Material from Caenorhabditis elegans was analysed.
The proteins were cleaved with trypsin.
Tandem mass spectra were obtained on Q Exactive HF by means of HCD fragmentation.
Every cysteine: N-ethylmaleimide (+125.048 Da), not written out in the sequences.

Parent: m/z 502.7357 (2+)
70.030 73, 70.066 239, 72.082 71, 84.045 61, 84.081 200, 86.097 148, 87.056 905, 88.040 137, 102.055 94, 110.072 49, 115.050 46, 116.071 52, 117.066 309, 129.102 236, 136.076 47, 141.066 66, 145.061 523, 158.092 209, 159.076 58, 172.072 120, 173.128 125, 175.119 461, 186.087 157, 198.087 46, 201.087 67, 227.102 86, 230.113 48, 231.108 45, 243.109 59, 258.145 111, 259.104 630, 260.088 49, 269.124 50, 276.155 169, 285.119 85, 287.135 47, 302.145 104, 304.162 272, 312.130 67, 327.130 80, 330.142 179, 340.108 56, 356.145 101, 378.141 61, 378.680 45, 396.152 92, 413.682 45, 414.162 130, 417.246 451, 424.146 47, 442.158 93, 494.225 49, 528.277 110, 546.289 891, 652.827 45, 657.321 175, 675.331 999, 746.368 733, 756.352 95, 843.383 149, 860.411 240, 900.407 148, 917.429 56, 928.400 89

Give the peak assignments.
675.331 -> y5+, 87.056 -> immonium N, 546.289 -> y4+, 746.368 -> y6+, 259.104 -> b3+, 145.061 -> b2+, 175.119 -> y1+, 417.246 -> y3+, 117.066 -> a2+, 304.162 -> y2+, 860.411 -> y7+, 158.092 -> y1-NH3+, 330.142 -> b4+, 657.321 -> y5-H2O+, 186.087 -> NA internal, 843.383 -> y7-NH3+, 86.097 -> immonium L/I, 900.407 -> y8-NH3+, 172.072 -> GN internal, 528.277 -> y4-H2O+, 302.145 -> a4+, 102.055 -> immonium E, 442.158 -> b5-NH3+, 312.130 -> b4-H2O+, 201.087 -> AE internal, 84.045 -> immonium E-H2O, 243.109 -> GNA internal, 917.429 -> y8+, 494.225 -> p-NH3++, 287.135 -> y2-NH3+, 231.108 -> a3+

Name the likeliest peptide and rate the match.
- SGNAEEIER	very strong

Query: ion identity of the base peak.
The annotation at m/z 675.331 is y5+, which stands for the last 5 residues (EEIER), charge 1+.

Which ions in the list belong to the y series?
y1, y2, y3, y4, y5, y6, y7 and y8.

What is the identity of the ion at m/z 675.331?
m/z 675.331, ion y5+, the last 5 residues (EEIER), charge 1+.